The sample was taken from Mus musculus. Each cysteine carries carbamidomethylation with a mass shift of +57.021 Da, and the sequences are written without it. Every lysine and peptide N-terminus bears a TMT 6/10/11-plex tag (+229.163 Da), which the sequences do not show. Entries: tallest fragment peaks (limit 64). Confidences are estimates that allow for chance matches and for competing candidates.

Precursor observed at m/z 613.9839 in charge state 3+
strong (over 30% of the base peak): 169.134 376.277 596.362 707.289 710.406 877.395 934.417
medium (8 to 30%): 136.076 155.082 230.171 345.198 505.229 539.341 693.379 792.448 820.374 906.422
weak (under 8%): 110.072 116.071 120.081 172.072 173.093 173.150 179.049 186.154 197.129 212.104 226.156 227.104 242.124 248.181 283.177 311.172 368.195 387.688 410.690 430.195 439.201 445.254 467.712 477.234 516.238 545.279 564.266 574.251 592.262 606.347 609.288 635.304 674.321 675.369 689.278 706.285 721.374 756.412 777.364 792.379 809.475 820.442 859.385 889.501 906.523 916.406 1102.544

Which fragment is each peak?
[(136.076, "Imm-Y"), (155.082, "internal GP"), (169.134, "internal PV-CO"), (172.072, "internal NG"), (197.129, "internal PV"), (212.104, "internal GGP"), (230.171, "intact tag"), (311.172, "internal PVN"), (345.198, "b1"), (368.195, "internal GPVN"), (376.277, "y1"), (445.254, "y6-NH3²⁺"), (477.234, "a2"), (505.229, "b2"), (539.341, "y2"), (564.266, "a3"), (574.251, "b3-H2O"), (592.262, "b3"), (596.362, "y3"), (689.278, "b4-H2O"), (693.379, "y4-NH3"), (707.289, "b4"), (710.406, "y4"), (792.379, "a5"), (792.448, "y5-NH3"), (809.475, "y5"), (820.374, "b5"), (859.385, "b6-H2O"), (877.395, "b6"), (889.501, "y6-NH3"), (906.422, "a7"), (906.523, "y6"), (916.406, "b7-H2O"), (934.417, "b7")]

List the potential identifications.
{"N[+0.9840]CSDLGGPVNGYK": "99%"}

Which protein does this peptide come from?
Inactive serine protease PAMR1 (Pamr1, Q8BU25), residues 279 to 291.

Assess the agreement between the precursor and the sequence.
Calculation gives m/z 613.9819, hence an error of +3.3 ppm.

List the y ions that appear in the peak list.
y1, y2, y3, y4, y5 and y6.

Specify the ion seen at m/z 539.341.
At m/z 539.341: y2, corresponding to the last 2 residues (YK), charge 1+.